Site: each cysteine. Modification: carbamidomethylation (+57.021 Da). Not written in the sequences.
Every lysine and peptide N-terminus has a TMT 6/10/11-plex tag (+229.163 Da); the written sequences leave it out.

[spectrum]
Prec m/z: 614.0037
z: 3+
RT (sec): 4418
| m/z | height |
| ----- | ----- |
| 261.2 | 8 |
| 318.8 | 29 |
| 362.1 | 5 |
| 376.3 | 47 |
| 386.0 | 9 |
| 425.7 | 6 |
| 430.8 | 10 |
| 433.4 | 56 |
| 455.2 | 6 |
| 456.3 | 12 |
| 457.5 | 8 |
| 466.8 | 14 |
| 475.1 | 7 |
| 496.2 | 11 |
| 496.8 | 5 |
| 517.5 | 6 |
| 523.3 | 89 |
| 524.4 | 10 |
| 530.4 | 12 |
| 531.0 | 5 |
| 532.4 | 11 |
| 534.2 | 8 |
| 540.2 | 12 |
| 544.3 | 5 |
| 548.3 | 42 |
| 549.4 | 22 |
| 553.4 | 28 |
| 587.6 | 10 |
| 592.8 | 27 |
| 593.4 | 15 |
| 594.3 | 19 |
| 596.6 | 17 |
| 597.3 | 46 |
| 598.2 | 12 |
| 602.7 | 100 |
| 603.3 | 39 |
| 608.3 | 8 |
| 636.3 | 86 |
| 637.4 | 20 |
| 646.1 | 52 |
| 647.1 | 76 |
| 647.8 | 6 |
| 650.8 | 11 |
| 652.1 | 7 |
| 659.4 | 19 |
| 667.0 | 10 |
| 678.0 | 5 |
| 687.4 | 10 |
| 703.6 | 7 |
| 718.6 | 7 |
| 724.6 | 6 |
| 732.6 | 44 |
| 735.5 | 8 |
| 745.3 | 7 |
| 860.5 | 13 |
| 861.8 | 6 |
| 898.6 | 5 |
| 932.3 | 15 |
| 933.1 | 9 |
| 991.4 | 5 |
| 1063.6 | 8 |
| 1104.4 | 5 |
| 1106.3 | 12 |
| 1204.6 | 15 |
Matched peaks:
ion	m/z
y1 +K	376.3
y2 +M(+15.99)	523.3
y3 +L	636.3
y3++	318.8
y4 +V	735.5
y7++ +DMN	548.3
b2 +LL	456.3
b5 +SDS	745.3
b6 +D	860.5
b6++	430.8
b7 +M	991.4
b7++	496.2
b8++ +N	553.4
b9 +V	1204.6
b9++	602.7
b10++ +L	659.4
b11++ +M(+15.99)	732.6
b8-H2O++	544.3
y2 isotope	524.4
y3 isotope	637.4
Interpretation: LLSDSDMNVLM(+15.99)K (prob. 0.99)
Modified residues: oxidation on M11 | Elemental formula: C73[13C]8H140N16[15N]2O25S2 | Theoretical neutral mass: 1838.9888 Da | Bond coverage: 8 of 11 | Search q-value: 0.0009 | From protein: Armadillo repeat-containing protein 8 (Armc8, Q9DBR3) | Organism: Mus musculus

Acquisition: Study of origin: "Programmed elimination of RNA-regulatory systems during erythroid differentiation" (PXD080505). Organisms in this study: Homo sapiens and Mus musculus. Conditions of this sample: material: sorted blood reticulocytes; method: TMT multiplexed, SPS-MS3 with FAIMS; fraction: BPRP fraction 12. Proteolysis: trypsin. Fragmented using CID. Low-resolution MS/MS; allow 0.5 m/z on fragment masses.